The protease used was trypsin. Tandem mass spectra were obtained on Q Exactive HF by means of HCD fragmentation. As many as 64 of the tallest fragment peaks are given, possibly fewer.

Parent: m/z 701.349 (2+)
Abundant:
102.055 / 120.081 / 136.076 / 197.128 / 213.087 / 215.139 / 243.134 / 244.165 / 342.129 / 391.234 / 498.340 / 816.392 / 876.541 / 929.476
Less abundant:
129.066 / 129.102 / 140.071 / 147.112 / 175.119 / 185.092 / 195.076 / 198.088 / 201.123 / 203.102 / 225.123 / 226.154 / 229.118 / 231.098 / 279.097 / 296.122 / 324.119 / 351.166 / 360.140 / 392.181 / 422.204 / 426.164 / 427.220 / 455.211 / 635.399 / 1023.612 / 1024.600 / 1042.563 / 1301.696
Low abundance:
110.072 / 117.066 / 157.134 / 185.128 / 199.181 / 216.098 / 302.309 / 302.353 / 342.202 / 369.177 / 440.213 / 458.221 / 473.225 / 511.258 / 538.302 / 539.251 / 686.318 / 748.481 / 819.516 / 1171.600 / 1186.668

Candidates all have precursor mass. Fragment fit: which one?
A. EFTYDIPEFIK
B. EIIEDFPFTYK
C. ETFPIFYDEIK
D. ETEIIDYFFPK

Candidate D.

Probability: 99%
Assigned peaks: y2 (244.165) | internal EI-CO (215.139) | y7 (929.476) | b3-H2O (342.129) | y6 (816.392) | a1 (102.055) | b2-H2O (213.087) | y3 (391.234) | Y immonium (136.076) | internal EI (243.134) | F immonium (120.081) | internal DYF (426.164) | b3 (360.140) | internal ID-CO (201.123) | a2 (203.102) | b2 (231.098) | y1 (147.112) | internal ID (229.118) | internal EI-H2O (225.123) | y1-H2O (129.102) | b4-H2O (455.211) | internal DY (279.097) | y8 (1042.563) | y2-H2O (226.154) | internal IDY (392.181) | internal IDYF (539.251) | y9 (1171.600) | y4 (538.302) | internal IID (342.202) | b4 (473.225)